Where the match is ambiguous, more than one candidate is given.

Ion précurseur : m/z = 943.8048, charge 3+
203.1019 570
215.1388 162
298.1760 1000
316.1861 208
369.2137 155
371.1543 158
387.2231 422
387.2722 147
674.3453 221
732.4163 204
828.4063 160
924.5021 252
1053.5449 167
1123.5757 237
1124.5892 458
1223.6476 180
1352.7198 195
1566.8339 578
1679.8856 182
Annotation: 387.2722 = y3 +LVR, 674.3453 = y6 +GDD, 924.5021 = y8 +HL, 1053.5449 = y9 +Q(+0.98), 1124.5892 = y10 +A, 1223.6476 = y11 +V, 1566.8339 = y14 +TLE, 1679.8856 = y15 +I, 203.1019 = b2 +TT, 316.1861 = b3 +I, 387.2231 = b4 +A, 298.1760 = b3-H2O, 369.2137 = b4-H2O, 215.1388 = int(TI)
Rank 1: TTIAMGEESTEITLEVAQ(+0.98)HLGDDLVR
Certainty: more likely than not
Other possibilities: TTIAMGEESTEITLEVAQHLGDDLVR as its M+1 isotope [less likely]
The 1 Da shift has two readings: isotope or deamidation.
Measured neutral mass: 2828.393 Da

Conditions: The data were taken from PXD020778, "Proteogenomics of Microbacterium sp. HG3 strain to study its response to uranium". Biological source: Microbacterium sp. Sample details: strain: HG3. The protein sample was treated with trypsin for digestion. Source instrument: Q Exactive HF.